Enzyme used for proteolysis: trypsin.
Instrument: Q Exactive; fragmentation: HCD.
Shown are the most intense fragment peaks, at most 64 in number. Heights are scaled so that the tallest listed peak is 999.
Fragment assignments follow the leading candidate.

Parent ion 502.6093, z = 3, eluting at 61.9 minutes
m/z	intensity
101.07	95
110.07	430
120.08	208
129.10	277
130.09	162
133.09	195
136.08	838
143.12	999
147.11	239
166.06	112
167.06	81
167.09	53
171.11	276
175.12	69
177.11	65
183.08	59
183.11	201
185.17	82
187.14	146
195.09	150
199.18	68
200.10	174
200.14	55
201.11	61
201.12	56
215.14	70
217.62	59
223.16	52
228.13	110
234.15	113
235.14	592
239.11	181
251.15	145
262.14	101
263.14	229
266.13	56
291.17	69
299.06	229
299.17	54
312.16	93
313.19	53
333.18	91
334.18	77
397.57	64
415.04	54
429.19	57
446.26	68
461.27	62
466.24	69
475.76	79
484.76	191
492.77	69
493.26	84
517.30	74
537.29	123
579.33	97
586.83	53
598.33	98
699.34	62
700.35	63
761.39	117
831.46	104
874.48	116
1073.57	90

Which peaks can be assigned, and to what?
| m/z | ion |
|---|---|
| 101.07 | Q immonium |
| 110.07 | H immonium |
| 129.10 | y1-H2O |
| 130.09 | y1-NH3 |
| 136.08 | Y immonium |
| 143.12 | a2 |
| 147.11 | y1 |
| 171.11 | b2 |
| 200.10 | internal AQ |
| 200.14 | internal QV-CO |
| 228.13 | internal QV |
| 234.15 | y2 |
| 235.14 | internal VY-CO |
| 263.14 | internal VY |
| 266.13 | internal HQ |
| 299.17 | internal VAQ |
| 313.19 | internal AQL |
| 334.18 | b3 |
| 429.19 | internal YHQ |
| 461.27 | y4 |
| 492.77 | y8-H2O^2+ |
| 493.26 | y8-NH3^2+ |
| 537.29 | y9^2+ |
| 586.83 | y10^2+ |
| 598.33 | y5 |
| 761.39 | y6 |
| 874.48 | y7 |
| 1073.57 | y9 |

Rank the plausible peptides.
AVYVAQLYHQVSK
Chance of being right: 0.99

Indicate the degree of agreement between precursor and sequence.
Compared with the calculated m/z (502.6085), the error amounts to +1.5 ppm.

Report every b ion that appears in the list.
b2 and b3.